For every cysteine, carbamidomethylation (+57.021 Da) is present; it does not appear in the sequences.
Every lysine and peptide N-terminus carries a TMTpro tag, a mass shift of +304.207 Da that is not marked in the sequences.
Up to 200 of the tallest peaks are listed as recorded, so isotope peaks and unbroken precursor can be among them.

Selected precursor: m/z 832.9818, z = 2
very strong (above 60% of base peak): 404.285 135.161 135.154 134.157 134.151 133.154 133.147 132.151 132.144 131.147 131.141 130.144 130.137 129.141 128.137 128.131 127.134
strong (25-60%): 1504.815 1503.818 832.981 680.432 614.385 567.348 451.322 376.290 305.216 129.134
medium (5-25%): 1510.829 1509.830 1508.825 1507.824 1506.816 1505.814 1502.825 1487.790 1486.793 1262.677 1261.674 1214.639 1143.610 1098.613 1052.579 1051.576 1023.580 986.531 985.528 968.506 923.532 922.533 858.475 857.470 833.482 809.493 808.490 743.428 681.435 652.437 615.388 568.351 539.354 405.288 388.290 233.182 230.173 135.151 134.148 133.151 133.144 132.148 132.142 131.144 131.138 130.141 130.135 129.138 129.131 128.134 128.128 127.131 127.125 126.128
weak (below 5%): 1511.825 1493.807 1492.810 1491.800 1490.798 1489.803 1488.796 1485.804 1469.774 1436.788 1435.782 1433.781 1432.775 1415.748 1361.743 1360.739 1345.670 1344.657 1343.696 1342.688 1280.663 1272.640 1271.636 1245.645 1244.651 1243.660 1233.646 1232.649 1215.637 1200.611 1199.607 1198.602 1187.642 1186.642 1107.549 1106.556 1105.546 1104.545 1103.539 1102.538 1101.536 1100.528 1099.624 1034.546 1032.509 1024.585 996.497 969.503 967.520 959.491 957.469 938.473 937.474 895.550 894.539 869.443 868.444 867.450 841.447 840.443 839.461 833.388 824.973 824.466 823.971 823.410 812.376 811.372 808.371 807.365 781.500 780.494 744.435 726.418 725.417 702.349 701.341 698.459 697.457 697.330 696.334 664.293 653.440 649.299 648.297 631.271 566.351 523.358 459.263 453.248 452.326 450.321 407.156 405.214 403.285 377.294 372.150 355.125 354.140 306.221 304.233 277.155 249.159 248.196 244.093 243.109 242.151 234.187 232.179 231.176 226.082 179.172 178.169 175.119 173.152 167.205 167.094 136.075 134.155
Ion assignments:
451.322  y1
614.385  y2
743.428  y3
857.470  y4
985.528  y5
1098.613  y6
1261.674  y7
404.285  b1
567.348  b2
680.432  b3
808.490  b4
922.533  b5
1051.576  b6
1214.639  b7
725.417  y3-18
839.461  y4-18
840.443  y4-17
967.520  y5-18
968.506  y5-17
1243.660  y7-18
1244.651  y7-17
1034.546  b6-17
376.290  a1
539.354  a2
652.437  a3
780.494  a4
894.539  a5
1023.580  a6
1186.642  a7
823.971  prec-18^2
824.466  prec-17^2
832.981  prec^2
226.082  int(NE-18)
242.151  int(LQ)
243.109  int(QN)
244.093  int(NE)
249.159  int(YL-28)
277.155  int(YL)
354.140  int(QNE-18)
372.150  int(QNE)
405.214  int(YLQ)
407.156  int(NEY)
136.075  imm(Y)
305.216  intact tag
126.128  tag reporter
127.125  tag reporter
127.131  tag reporter
127.134  tag reporter
128.128  tag reporter
128.131  tag reporter
128.134  tag reporter
128.137  tag reporter
129.131  tag reporter
129.134  tag reporter
129.138  tag reporter
129.141  tag reporter
130.135  tag reporter
130.137  tag reporter
130.141  tag reporter
130.144  tag reporter
131.138  tag reporter
131.141  tag reporter
131.144  tag reporter
131.147  tag reporter
132.142  tag reporter
132.144  tag reporter
132.148  tag reporter
132.151  tag reporter
133.144  tag reporter
133.147  tag reporter
133.151  tag reporter
133.154  tag reporter
134.148  tag reporter
134.151  tag reporter
134.155  tag reporter
134.157  tag reporter
135.151  tag reporter
135.154  tag reporter
135.161  tag reporter
306.221  intact tag isotope
377.294  a1 isotope
405.288  b1 isotope
452.326  y1 isotope
568.351  b2 isotope
615.388  y2 isotope
653.440  a3 isotope
681.435  b3 isotope
726.418  y3-18 isotope
744.435  y3 isotope
781.500  a4 isotope
809.493  b4 isotope
824.973  prec-17^2 isotope
833.482  prec^2 isotope
841.447  y4-17 isotope
858.475  y4 isotope
895.550  a5 isotope
923.532  b5 isotope
969.503  y5-17 isotope
986.531  y5 isotope
1024.585  a6 isotope
1052.579  b6 isotope
1099.624  y6 isotope
1187.642  a7 isotope
1215.637  b7 isotope
1245.645  y7-17 isotope
1262.677  y7 isotope
Ranked matches:
  VYLQNEYK [99%]
PTMs: only the fixed ones
Precursor error: +3.6 ppm
Share of listed intensity explained: 86%
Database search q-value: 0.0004
Source protein: Leucine-rich PPR motif-containing protein, mitochondrial (LRPPRC, P42704)
Neutral mass: 1663.949 Da
Residues the ladder does not order: none

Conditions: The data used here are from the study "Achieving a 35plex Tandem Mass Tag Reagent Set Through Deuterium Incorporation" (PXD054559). The analysed material came from Homo sapiens. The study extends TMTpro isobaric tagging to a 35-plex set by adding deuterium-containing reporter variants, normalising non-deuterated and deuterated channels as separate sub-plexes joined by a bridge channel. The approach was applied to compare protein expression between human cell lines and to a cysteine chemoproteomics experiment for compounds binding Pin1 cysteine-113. Experimental condition: material: cells. The digesting enzyme was trypsin. The fragments were produced by HCD.